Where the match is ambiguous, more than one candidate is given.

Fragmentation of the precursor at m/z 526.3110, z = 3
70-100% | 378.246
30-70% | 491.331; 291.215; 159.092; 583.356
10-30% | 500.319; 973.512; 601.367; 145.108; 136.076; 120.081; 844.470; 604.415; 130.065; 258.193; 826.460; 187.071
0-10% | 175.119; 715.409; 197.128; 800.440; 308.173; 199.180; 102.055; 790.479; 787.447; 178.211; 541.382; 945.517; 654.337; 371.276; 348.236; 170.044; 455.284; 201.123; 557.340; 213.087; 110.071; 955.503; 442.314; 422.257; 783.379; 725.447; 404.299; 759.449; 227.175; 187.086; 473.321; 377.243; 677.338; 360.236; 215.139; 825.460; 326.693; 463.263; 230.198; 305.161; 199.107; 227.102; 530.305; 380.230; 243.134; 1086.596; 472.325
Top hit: (+144.10)-ILETWGELLSK(+144.10)
How sure: 99%
Formula: C68[13C]6H121N15[15N]2O20
Monoisotopic mass: 1575.9116 Da
Matched intensity: 72%
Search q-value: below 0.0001
Protein: Rab GTPase-activating protein 1 (Rabgap1, A2AWA9)
Position in protein: 532-542
Taxon: Mus musculus
Measured neutral mass: 1575.911 Da
Residues whose order the peaks leave open: none
Explained peaks:
  102.055 immonium E
  145.108 tag ion
  159.092 immonium W
  187.071 int GE
  199.180 int LL-28
  201.123 int LS
  215.139 int LE-28
  227.175 int LL
  230.198 a1
  243.134 int LE
  258.193 b1
  291.215 y1
  360.236 y2-18
  371.276 b2
  378.246 y2
  472.325 a3
  473.321 y3-18
  491.331 y3
  500.319 b3
  530.305 y8-18^2
  583.356 b4-18
  601.367 b4
  604.415 y4
  759.449 a5
  787.447 b5
  790.479 y6
  826.460 b6-18
  844.470 b6
  945.517 a7
  955.503 b7-18
  973.512 b7
  1086.596 b8

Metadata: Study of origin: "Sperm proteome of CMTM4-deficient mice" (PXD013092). Sample species: Mus musculus. Experimental condition: material: sperm; itraq mix: Cmtm4 knockout and wild type. Digest: trypsin. Data were collected on Q Exactive.